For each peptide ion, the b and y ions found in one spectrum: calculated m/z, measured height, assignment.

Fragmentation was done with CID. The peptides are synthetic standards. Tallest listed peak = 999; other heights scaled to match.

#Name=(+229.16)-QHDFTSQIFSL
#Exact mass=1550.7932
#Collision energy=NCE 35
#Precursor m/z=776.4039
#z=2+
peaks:
366.202 : 20 = y(3); 429.719 : 40 = b(5)++; 473.235 : 30 = b(6)++; 479.286 : 10 = y(4); 495.288 : 20 = b(2); 537.264 : 559 = b(7)++; 593.806 : 999 = b(8)++; 607.345 : 10 = y(5); 610.315 : 70 = b(3); 667.341 : 470 = b(9)++
694.377 : 20 = y(6); 710.857 : 240 = b(10)++; 757.383 : 60 = b(4); 858.431 : 60 = b(5); 942.493 : 20 = y(8); 945.463 : 30 = b(6); 1073.521 : 90 = b(7); 1186.605 : 100 = b(8)

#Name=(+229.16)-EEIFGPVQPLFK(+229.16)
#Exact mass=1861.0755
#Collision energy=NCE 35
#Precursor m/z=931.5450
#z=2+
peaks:
359.213 : 130 = b(1); 376.276 : 160 = y(1); 488.255 : 519 = b(2); 523.344 : 210 = y(2); 601.339 : 490 = b(3); 636.428 : 40 = y(3); 733.481 : 999 = y(4); 748.408 : 529 = b(4); 805.429 : 430 = b(5); 861.540 : 130 = y(5)
902.482 : 40 = b(6); 960.608 : 30 = y(6); 1001.551 : 240 = b(7); 1057.661 : 400 = y(7); 1114.682 : 689 = y(8); 1129.609 : 609 = b(8); 1226.662 : 10 = b(9); 1261.751 : 539 = y(9); 1339.746 : 110 = b(10); 1374.835 : 170 = y(10)
1486.814 : 130 = b(11); 1503.877 : 80 = y(11)

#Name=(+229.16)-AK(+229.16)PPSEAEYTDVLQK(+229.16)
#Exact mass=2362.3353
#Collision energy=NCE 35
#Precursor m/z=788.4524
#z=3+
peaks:
301.207 : 30 = b(1); 329.736 : 60 = b(2)++; 376.276 : 250 = y(1); 378.263 : 10 = b(3)++; 416.260 : 10 = y(5)++; 470.305 : 50 = b(5)++; 504.334 : 400 = y(2); 534.826 : 300 = b(6)++; 570.345 : 160 = b(7)++; 612.837 : 10 = y(8)++
617.418 : 559 = y(3); 634.866 : 519 = b(8)++; 648.356 : 30 = y(9)++; 658.465 : 200 = b(2); 716.487 : 849 = y(4); 756.393 : 170 = y(11)++; 766.922 : 410 = b(10)++; 824.435 : 999 = b(11)++; 831.514 : 230 = y(5); 852.571 : 10 = b(4)
853.446 : 140 = y(13)++; 873.969 : 869 = b(12)++; 930.511 : 220 = b(13)++; 932.561 : 230 = y(6); 939.603 : 30 = b(5); 994.541 : 200 = b(14)++; 1032.075 : 70 = y(14)++; 1068.645 : 80 = b(6); 1095.625 : 210 = y(7); 1139.682 : 20 = b(7)
1224.667 : 40 = y(8); 1268.725 : 50 = b(8); 1295.704 : 60 = y(9); 1424.747 : 20 = y(10); 1431.788 : 20 = b(9); 1647.863 : 10 = b(11); 1705.885 : 50 = y(13)

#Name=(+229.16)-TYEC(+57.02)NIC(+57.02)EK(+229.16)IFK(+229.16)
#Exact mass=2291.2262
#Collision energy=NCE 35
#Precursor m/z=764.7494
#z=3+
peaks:
331.218 : 150 = b(1); 376.276 : 360 = y(1); 494.281 : 130 = b(2); 497.347 : 769 = y(4)++; 523.344 : 629 = y(2); 561.868 : 200 = y(5)++; 623.324 : 370 = b(3); 636.428 : 400 = y(3); 641.883 : 380 = y(6)++; 698.425 : 300 = y(7)++
783.354 : 90 = b(4); 828.910 : 999 = b(9)++; 835.462 : 390 = y(9)++; 885.452 : 370 = b(10)++; 897.397 : 290 = b(5); 899.983 : 240 = y(10)++; 958.986 : 480 = b(11)++; 981.515 : 819 = y(11)++; 993.686 : 140 = y(4); 1010.481 : 200 = b(6)
1122.729 : 80 = y(5); 1170.512 : 80 = b(7); 1282.759 : 180 = y(6); 1299.555 : 220 = b(8); 1395.843 : 30 = y(7); 1509.886 : 20 = y(8); 1656.813 : 10 = b(9); 1769.897 : 20 = b(10); 1962.023 : 20 = y(11)

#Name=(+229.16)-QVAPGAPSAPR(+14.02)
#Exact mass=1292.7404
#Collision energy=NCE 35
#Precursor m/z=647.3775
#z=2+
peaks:
286.187 : 30 = y(2); 357.224 : 40 = y(3); 358.229 : 509 = b(1); 457.297 : 529 = b(2); 528.334 : 819 = b(3); 541.309 : 150 = y(5); 612.346 : 30 = y(6); 625.387 : 30 = b(4); 669.368 : 60 = y(7); 682.409 : 70 = b(5)
753.446 : 370 = b(6); 766.421 : 999 = y(8); 837.458 : 539 = y(9); 936.526 : 420 = y(10); 937.530 : 260 = b(8); 1008.568 : 200 = b(9); 1105.620 : 20 = b(10)

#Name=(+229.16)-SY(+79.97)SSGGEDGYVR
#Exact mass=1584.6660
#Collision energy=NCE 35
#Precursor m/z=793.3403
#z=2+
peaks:
274.187 : 20 = y(2); 317.202 : 30 = b(1); 437.251 : 20 = y(3); 494.272 : 999 = y(4); 560.232 : 30 = b(2); 609.299 : 180 = y(5); 635.243 : 10 = y(11)++; 647.264 : 50 = b(3); 734.296 : 90 = b(4); 738.342 : 90 = y(6)
848.339 : 40 = b(6); 852.385 : 90 = y(8); 939.417 : 60 = y(9); 977.381 : 210 = b(7); 1026.449 : 60 = y(10); 1092.408 : 989 = b(8); 1149.430 : 80 = b(9); 1269.478 : 30 = y(11); 1312.493 : 110 = b(10); 1411.562 : 110 = b(11)